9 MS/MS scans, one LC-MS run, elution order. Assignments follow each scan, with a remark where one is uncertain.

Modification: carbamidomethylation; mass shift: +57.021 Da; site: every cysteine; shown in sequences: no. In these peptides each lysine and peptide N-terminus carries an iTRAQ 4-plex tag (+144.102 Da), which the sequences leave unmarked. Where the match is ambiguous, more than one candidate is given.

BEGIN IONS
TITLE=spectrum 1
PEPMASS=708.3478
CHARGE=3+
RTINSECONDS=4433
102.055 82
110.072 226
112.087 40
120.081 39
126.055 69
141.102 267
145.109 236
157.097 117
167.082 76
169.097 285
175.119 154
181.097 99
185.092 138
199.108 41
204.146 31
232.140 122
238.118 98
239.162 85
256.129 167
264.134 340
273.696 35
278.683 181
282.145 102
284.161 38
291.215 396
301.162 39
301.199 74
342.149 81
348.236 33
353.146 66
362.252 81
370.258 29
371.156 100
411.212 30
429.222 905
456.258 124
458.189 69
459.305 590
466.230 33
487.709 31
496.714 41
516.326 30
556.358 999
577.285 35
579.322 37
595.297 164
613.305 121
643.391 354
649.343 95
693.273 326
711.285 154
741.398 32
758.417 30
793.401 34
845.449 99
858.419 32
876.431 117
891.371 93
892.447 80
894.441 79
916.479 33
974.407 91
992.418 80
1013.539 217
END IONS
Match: SS[Phospho]QPSPTTVPASDSPPAK at M+1
Confidence: 95%
Assigned peaks: 556.36 is y4 | 429.22 is b3-H3PO4 | 459.31 is y3 | 291.22 is y1 | 643.39 is y5 | 264.13 is internal PSP-H2O | 693.27 is b5-H2O | 169.10 is internal PA | 141.10 is internal PA-CO | 145.11 is intact tag | 1013.54 is y9 | 278.68 is y4 2+ | 256.13 is internal PAS | 711.29 is b5 | 185.09 is internal PS | 232.14 is b1 | 613.31 is b5-H3PO4 | 157.10 is internal PS-CO | 282.15 is internal PSP | 371.16 is internal PASD | 181.10 is internal PT-H2O | 845.45 is y7 | 238.12 is internal PAS-H2O | 649.34 is y12-NH3 2+ | 891.37 is b7-H2O | 362.25 is y2 | 992.42 is b8-H2O | 167.08 is internal PS-H2O | 458.19 is internal PASDS | 199.11 is internal PT | 301.16 is b2-H3PO4 | 916.48 is y8 | 741.40 is y6-NH3 | 204.15 is a1 | 758.42 is y6

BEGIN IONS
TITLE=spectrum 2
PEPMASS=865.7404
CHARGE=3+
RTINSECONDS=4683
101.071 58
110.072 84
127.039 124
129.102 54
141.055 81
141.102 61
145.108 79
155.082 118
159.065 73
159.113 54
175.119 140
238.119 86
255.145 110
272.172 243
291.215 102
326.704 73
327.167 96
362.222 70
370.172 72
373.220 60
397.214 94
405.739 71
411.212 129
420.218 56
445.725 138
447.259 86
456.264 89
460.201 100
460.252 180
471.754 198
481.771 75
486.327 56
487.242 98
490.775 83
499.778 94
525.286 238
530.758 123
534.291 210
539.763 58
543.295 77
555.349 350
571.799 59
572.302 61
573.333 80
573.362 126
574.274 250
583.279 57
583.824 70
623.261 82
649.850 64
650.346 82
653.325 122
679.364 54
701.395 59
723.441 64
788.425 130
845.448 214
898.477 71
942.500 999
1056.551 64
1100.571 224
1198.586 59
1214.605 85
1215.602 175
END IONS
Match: S[Phospho]KS[Phospho]PASTSSVNGTPGSQLSTPR at M+1
Confidence: 85%
Assigned peaks: 942.50 is y9 | 272.17 is y2 | 1100.57 is y11 | 845.45 is y8 | 471.75 is y9 2+ | 460.25 is y4 | 1215.60 is y12 iso1 | 175.12 is y1 | 788.43 is y7 | 411.21 is b5-H3PO4 2+ | 653.33 is b3-H3PO4 | 155.08 is internal PG | 255.15 is y2-NH3 | 460.20 is b5 2+ | 327.17 is b3-H3PO4 2+ | 1214.61 is y12 | 573.33 is y5 | 145.11 is intact tag | 370.17 is internal NGTP | 373.22 is y3 | 701.40 is y6 | 101.07 is imm(Q) | 486.33 is b2-H3PO4

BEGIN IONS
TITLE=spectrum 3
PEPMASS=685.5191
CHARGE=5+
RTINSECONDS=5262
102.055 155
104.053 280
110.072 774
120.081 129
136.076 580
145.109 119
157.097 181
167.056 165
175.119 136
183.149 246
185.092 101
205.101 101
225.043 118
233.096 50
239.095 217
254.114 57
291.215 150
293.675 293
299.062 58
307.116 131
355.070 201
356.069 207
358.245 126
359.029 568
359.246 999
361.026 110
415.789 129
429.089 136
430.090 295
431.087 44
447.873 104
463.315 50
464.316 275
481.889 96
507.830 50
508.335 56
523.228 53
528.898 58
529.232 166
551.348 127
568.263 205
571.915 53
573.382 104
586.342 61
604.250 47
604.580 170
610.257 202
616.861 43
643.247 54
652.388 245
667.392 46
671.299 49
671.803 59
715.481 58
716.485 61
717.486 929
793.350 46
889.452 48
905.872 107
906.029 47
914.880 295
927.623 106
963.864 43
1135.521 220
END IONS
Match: GRLDSSEMDHS[Phospho]ENEDYTMSSPLPGKK at M+1
Confidence: 98%
Assigned peaks: 359.25 is y4 2+ | 717.49 is y4 | 110.07 is imm(H) | 136.08 is imm(Y) | 914.88 is b15-H3PO4 2+ | 293.68 is b4 2+ | 104.05 is imm(M) | 464.32 is y6 2+ | 1135.52 is b9 | 568.26 is b9 2+ | 157.10 is internal SP-CO | 102.06 is imm(E) | 291.22 is y1 | 415.79 is y5 2+ | 551.35 is y8 2+ | 145.11 is intact tag | 927.62 is y6 | 205.10 is internal TM-CO | 185.09 is internal SP | 586.34 is b4 | 671.80 is b11-H3PO4 2+ iso1 | 508.34 is y7 2+ iso1 | 507.83 is y7 2+ | 233.10 is internal TM | 671.30 is b11-H3PO4 2+ | 889.45 is b7 | 667.39 is y10 2+ | 963.86 is b15 2+

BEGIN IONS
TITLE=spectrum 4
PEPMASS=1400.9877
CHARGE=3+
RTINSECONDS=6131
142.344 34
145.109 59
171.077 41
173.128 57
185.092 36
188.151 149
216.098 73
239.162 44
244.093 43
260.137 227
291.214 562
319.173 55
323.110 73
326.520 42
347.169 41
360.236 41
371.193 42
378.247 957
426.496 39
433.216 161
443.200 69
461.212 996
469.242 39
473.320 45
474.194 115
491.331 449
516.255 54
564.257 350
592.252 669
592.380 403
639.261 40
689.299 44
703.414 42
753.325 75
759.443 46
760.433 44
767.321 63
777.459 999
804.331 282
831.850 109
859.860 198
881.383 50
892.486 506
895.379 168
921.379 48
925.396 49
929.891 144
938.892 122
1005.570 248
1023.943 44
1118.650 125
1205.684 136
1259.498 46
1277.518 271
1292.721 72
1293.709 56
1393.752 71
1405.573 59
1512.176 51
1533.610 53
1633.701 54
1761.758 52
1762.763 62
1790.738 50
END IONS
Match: DSNMPDSRDDQQQGASLGTSQDNSQTSSLIDGQTLSK at M+1
Confidence: 75%
Alternatives: DSNMPDSRDDQQQGASLGTSQDN[Deamidated]SQTSSLIDGQTLSK [15%]
Deamidation and a 13C precursor both add about 1 Da.
Assigned peaks (first sequence): 777.46 is y6 | 461.21 is b3 | 378.25 is y2 | 592.25 is b4 | 291.21 is y1 | 892.49 is y7 | 491.33 is y3 | 592.38 is y4 | 564.26 is a4 | 804.33 is b6 | 1277.52 is b10 | 1005.57 is y8 | 260.14 is b1 | 859.86 is b14 2+ | 895.38 is b15 2+ | 433.22 is a3 | 929.89 is b16-H2O 2+ | 1205.68 is y10 | 1118.65 is y9 | 938.89 is b16 2+ | 474.19 is internal DSRD | 216.10 is internal SQ | 1292.72 is y11 | 1393.75 is y12 | 443.20 is b3-H2O | 767.32 is b12 2+ | 1405.57 is b11 | 145.11 is intact tag | 319.17 is a2 | 1259.50 is b10-H2O | 759.44 is y6-H2O | 473.32 is y3-H2O | 689.30 is b5 | 1023.94 is b18 2+ | 760.43 is y6-NH3 | 244.09 is internal DQ | 703.41 is y5-NH3 | 347.17 is b2 | 360.24 is y2-H2O | 639.26 is b10 2+

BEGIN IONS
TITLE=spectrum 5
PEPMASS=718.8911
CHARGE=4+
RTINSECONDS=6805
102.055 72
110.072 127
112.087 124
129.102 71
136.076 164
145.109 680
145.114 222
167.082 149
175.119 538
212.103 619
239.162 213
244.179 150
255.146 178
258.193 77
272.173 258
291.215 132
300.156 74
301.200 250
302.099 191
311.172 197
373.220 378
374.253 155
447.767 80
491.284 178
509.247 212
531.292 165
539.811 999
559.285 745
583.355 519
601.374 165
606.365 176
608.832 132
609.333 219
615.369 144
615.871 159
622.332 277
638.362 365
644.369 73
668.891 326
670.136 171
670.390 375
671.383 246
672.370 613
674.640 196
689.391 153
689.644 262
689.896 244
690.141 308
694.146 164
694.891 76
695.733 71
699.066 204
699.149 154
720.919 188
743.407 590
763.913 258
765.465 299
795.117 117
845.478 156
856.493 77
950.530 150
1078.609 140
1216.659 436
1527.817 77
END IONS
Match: LDGELAITKPNVSS[Phospho]PSKLGYNR at M+1
Confidence: 85%
Alternatives: LDGELAITKPNVS[Phospho]SPSKLGYNR at M+1 [15%]
These differ only in where the modification sits.
Assigned peaks (first sequence): 539.81 is y8 2+ | 559.29 is b4 | 145.11 is intact tag | 672.37 is b5 | 743.41 is b6 | 175.12 is y1 | 373.22 is b2 | 622.33 is y5 | 509.25 is y4 | 311.17 is internal PNV | 302.10 is internal DGE | 720.92 is b11 2+ | 491.28 is y7 2+ | 606.37 is b9-H2O 2+ | 531.29 is y8-NH3 2+ | 694.15 is prec-H3PO4 4+ | 136.08 is imm(Y) | 615.87 is b9 2+ iso1 | 615.37 is b9 2+ | 1078.61 is y8 | 112.09 is imm(R-NH3) | 447.77 is y6 2+ | 856.49 is b7 | 258.19 is b1 | 300.16 is internal GEL | 102.06 is imm(E)

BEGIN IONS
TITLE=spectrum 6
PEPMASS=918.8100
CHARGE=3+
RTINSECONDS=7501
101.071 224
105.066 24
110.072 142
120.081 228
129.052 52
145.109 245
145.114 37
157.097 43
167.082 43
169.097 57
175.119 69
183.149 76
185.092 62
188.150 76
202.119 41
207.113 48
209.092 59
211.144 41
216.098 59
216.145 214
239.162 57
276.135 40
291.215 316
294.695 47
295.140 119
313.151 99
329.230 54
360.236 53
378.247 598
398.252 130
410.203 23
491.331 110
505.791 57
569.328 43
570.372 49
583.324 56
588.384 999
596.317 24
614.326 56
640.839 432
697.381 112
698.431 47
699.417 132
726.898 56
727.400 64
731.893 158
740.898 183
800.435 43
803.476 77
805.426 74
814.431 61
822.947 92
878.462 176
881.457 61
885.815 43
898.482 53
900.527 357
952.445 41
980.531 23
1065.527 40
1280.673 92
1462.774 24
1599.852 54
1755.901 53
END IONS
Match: AIS[Phospho]SEGARPAVDLSFQPSQPLSK at M+1
Confidence: 90%
Alternatives: AISS[Phospho]EGARPAVDLSFQPSQPLSK at M+1 [10%]
These differ only in where the modification sits.
Assigned peaks (first sequence): 588.38 is y4 | 378.25 is y2 | 640.84 is b12-H3PO4 2+ | 900.53 is y7 | 291.22 is y1 | 145.11 is intact tag | 120.08 is imm(F) | 101.07 is imm(Q) | 216.15 is b1 | 740.90 is b14-H3PO4 2+ | 878.46 is b16-H3PO4 2+ | 699.42 is y5-NH3 | 398.25 is b3-H3PO4 | 295.14 is internal QPS-H2O | 697.38 is b13-H3PO4 2+ | 491.33 is y3 | 313.15 is internal QPS | 1280.67 is b12-H3PO4 | 803.48 is y6 | 188.15 is a1 | 183.15 is internal PL-CO | 185.09 is internal PS | 814.43 is b15-H3PO4 2+ | 216.10 is internal SQ | 169.10 is internal PA | 505.79 is y8-H2O 2+ | 583.32 is b11-H3PO4 2+ | 614.33 is b5-H3PO4 | 329.23 is b2 | 898.48 is b8-H3PO4 | 360.24 is y2-H2O | 1755.90 is b16-H3PO4 | 570.37 is y4-H2O | 698.43 is y5-H2O | 294.70 is y4 2+ | 157.10 is internal PS-CO | 885.82 is prec-H3PO4 3+ | 167.08 is internal PS-H2O | 211.14 is internal PL | 276.14 is internal FQ | 410.20 is internal PSQP

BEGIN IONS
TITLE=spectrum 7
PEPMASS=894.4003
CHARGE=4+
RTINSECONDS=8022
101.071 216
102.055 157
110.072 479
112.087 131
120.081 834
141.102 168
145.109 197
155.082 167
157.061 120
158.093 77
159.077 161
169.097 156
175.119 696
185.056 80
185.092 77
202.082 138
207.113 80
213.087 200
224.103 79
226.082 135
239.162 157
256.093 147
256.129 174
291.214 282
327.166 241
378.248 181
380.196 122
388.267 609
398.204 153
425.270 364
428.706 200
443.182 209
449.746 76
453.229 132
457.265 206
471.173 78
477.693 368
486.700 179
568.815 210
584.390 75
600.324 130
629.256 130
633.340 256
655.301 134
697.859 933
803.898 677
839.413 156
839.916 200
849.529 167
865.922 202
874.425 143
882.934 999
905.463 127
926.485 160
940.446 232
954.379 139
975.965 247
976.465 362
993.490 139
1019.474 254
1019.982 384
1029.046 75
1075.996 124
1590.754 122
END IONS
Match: RSS[Phospho]SNESFSSNQSADSAPDEETLALREFMR at M+2
Confidence: 40%
Alternatives: RS[Phospho]SSNESFSSNQSADSAPDEETLALREFMR at M+2 [30%]; RSSS[Phospho]NESFSSNQSADSAPDEETLALREFMR at M+2 [25%]
These differ only in where the modification sits.
Assigned peaks (first sequence): 882.93 is y15 2+ | 697.86 is y11 2+ | 120.08 is imm(F) | 175.12 is y1 | 803.90 is y13 2+ | 1019.98 is y18 2+ iso1 | 477.69 is b7-H2O 2+ | 976.47 is y17 2+ iso1 | 633.34 is y10 2+ | 1019.47 is y18 2+ | 975.97 is y17 2+ | 940.45 is y16 2+ | 101.07 is imm(Q) | 568.82 is y9 2+ | 443.18 is b6 2+ | 457.27 is b3-H3PO4 | 213.09 is internal PD | 839.92 is y14 2+ iso1 | 145.11 is intact tag | 486.70 is b7 2+ | 256.13 is internal SAP | 141.10 is internal AP-CO | 159.08 is internal SA | 102.06 is imm(E) | 169.10 is internal AP | 839.41 is y14 2+ | 954.38 is b7-H2O | 202.08 is internal SN | 655.30 is b11-H3PO4 2+ | 453.23 is y3 | 112.09 is imm(R-NH3) | 905.46 is y7-NH3 | 471.17 is internal PDEE | 158.09 is y1-NH3 | 185.09 is internal PD-CO

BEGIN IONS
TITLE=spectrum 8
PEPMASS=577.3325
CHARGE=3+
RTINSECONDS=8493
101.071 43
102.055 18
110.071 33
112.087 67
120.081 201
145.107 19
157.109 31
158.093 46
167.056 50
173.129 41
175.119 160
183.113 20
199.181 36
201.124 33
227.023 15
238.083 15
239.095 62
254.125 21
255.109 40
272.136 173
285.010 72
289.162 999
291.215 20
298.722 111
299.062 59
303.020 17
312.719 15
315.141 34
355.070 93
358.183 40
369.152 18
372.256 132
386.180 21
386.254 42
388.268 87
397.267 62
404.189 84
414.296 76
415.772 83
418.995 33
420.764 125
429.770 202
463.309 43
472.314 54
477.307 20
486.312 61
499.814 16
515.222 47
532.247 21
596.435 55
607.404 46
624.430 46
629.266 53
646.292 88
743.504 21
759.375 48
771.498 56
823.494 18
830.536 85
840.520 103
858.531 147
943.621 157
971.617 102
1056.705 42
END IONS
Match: LRPLFSLLNQN[Deamidated]NR
Confidence: 98%
Assigned peaks: 289.16 is y2 | 429.77 is b6 2+ | 120.08 is imm(F) | 272.14 is y2-NH3 | 175.12 is y1 | 943.62 is a7 | 858.53 is b6 | 420.76 is b6-H2O 2+ | 840.52 is b6-H2O | 971.62 is b7 | 646.29 is y5 | 830.54 is a6 | 404.19 is y3 | 414.30 is b2 | 112.09 is imm(R-NH3) | 397.27 is b2-NH3 | 486.31 is b7 2+ | 771.50 is b5 | 596.44 is a4 | 629.27 is y5-NH3 | 759.38 is y6 | 515.22 is y4-NH3 | 158.09 is y1-NH3 | 624.43 is b4 | 607.40 is b4-NH3 | 101.07 is imm(Q) | 386.25 is b5 2+ | 173.13 is internal SL-CO | 201.12 is internal SL | 157.11 is y1-H2O | 532.25 is y4 | 386.18 is y3-H2O | 743.50 is a5 | 477.31 is b7-H2O 2+ | 183.11 is internal SL-H2O | 312.72 is b4 2+

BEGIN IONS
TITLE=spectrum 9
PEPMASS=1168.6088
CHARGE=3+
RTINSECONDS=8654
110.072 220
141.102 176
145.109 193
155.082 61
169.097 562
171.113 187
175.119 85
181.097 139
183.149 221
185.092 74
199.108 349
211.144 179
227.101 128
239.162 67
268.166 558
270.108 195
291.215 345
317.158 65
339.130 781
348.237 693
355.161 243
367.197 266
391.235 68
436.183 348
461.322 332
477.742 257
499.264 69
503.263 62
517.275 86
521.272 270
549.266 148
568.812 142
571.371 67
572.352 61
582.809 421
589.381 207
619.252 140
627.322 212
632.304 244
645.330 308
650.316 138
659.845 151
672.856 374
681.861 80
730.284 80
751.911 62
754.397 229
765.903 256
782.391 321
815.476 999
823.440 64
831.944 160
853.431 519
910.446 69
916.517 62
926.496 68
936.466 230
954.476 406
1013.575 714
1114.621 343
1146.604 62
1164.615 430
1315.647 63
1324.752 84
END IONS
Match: GDLSQHATPLPTPAVLPGDS[Phospho]PITPTPEQIGK at M+1
Confidence: 98%
Assigned peaks: 815.48 is y6 | 1013.58 is y8 | 348.24 is y2 | 169.10 is internal PA | 268.17 is internal PAV | 853.43 is b7 | 1164.62 is b10 | 582.81 is b10 2+ | 954.48 is b8 | 672.86 is b12-H2O 2+ | 199.11 is internal TP | 291.22 is y1 | 1114.62 is y9 | 461.32 is y3 | 782.39 is b6 | 645.33 is b5 | 367.20 is internal PTPA | 477.74 is b8 2+ | 765.90 is b14 2+ | 355.16 is internal PEQ | 936.47 is b8-H2O | 754.40 is a6 | 183.15 is internal PL-CO | 110.07 is imm(H) | 627.32 is b5-H2O | 589.38 is y4 | 270.11 is internal PGD | 145.11 is intact tag | 171.11 is internal AV | 211.14 is internal PL | 141.10 is internal PA-CO | 831.94 is y15-H3PO4 2+ | 181.10 is internal TP-H2O | 227.10 is internal PE | 517.28 is b4 | 1324.75 is y11 | 681.86 is b12 2+ | 499.26 is b4-H2O | 571.37 is y4-H2O | 317.16 is b2 | 1146.60 is b10-H2O | 916.52 is y7 | 155.08 is internal PG | 572.35 is y4-NH3

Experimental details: Source organism: Mus musculus. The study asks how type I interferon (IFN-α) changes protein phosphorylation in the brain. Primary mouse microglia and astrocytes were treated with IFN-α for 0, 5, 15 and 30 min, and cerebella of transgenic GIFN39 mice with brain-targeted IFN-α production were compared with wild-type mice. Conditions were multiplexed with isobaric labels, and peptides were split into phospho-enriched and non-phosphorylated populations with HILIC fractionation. The sample: material: primary astrocytes; extract: singly phosphorylated peptides; fraction: 2. Proteolysis: trypsin. Data were collected on Q Exactive.